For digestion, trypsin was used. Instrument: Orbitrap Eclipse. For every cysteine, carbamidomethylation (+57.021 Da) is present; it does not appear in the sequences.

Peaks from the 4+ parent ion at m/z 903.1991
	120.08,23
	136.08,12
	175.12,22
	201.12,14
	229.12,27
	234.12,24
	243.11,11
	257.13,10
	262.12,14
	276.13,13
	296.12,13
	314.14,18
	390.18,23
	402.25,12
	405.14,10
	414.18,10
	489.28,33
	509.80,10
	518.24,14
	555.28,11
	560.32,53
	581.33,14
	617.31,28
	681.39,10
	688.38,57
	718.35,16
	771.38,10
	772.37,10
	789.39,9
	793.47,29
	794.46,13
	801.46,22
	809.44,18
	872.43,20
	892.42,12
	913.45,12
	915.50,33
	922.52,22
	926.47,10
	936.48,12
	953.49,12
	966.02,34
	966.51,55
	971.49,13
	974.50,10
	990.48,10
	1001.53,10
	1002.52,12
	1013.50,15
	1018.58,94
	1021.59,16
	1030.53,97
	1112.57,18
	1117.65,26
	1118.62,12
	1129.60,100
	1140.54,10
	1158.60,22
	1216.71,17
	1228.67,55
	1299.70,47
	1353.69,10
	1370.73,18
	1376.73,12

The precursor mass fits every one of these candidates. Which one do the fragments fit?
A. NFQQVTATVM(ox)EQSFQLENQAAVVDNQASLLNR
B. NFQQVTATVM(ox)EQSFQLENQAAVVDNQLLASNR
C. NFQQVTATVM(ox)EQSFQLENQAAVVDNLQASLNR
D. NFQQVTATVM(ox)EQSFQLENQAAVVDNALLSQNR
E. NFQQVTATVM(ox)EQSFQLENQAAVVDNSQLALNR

Option C, NFQQVTATVM(ox)EQSFQLENQAAVVDNLQASLNR.

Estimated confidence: 99%
Peak assignments:
y1 +R: 175.12
y3 +LN: 402.25
y4 +S: 489.28
y5 +A: 560.32
y6 +Q: 688.38
y7 +L: 801.46
y8 +N: 915.50
y9 +D: 1030.53
y10 +V: 1129.60
y11 +V: 1228.67
y12 +A: 1299.70
y13 +A: 1370.73
b2 +NF: 262.12
b3 +Q: 390.18
b4 +Q: 518.24
b5 +V: 617.31
b6 +T: 718.35
b7 +A: 789.39
y9-NH3: 1013.50
y10-NH3: 1112.57
b7-H2O: 771.38
b7-NH3: 772.37
b8-H2O: 872.43
b9-H2O: 971.49
a2: 234.12
VT internal: 201.12
NQ internal: 243.11
QQ internal: 257.13
FQ internal: 276.13
M(ox)EQ internal: 405.14
immonium F: 120.08